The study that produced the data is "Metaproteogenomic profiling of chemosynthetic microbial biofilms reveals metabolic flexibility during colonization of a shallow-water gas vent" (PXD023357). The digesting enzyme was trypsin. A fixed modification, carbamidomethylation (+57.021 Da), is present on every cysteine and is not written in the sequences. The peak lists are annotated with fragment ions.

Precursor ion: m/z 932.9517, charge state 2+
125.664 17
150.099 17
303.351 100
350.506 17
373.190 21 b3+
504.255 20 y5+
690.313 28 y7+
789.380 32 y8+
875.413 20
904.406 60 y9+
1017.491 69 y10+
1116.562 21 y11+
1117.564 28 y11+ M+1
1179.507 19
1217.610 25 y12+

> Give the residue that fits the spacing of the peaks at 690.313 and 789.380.
The interval measures 99.067 and matches valine (V), residue mass 99.068.

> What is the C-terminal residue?
It is arginine (R).

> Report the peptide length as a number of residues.
Residue count: 17.

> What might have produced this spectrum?
MIQM(ox)QTVLDVADNSGAR (0.95)

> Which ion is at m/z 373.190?
Peak at m/z 373.190, assigned b3+: the first 3 residues (MIQ), charge 1+.

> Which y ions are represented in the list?
y5, y7, y8, y9, y10, y11 and y12.

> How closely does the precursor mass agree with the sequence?
Taking 932.9482 as the calculated m/z, the error equals +3.7 ppm.

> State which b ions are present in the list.
b3.